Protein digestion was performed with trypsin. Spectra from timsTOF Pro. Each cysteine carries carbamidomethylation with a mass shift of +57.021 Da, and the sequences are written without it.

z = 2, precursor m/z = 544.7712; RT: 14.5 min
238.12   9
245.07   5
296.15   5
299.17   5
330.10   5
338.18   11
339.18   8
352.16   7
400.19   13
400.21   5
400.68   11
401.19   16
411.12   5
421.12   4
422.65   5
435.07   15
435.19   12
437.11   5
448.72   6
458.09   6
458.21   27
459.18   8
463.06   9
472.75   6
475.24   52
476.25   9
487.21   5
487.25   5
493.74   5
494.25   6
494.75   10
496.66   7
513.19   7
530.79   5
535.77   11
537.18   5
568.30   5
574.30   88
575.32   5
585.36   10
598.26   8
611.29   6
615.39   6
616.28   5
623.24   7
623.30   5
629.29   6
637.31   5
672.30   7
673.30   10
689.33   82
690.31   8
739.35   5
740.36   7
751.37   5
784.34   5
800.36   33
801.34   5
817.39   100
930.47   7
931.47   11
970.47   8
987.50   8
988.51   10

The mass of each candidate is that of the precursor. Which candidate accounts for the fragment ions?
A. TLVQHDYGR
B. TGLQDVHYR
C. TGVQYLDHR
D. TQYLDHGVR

B, i.e. TGLQDVHYR. Matched b and y ions stand at 2 for A, 10 for B, 3 for C and 2 for D.

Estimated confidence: 99%
Annotated peaks: 299.17 (internal GLQ); 338.18 (y2); 352.16 (internal DVH); 400.19 (y6-18^2+); 400.21 (b4); 400.68 (y6-17^2+); 448.72 (b8-18^2+); 458.21 (y3-17); 475.24 (y3); 494.25 (y8^2+); 535.77 (precursor-18^2+); 574.30 (y4); 672.30 (y5-17); 689.33 (y5); 751.37 (b7); 800.36 (y6-17); 817.39 (y6); 930.47 (y7); 970.47 (y8-17); 987.50 (y8); 988.51 (y8 isotope)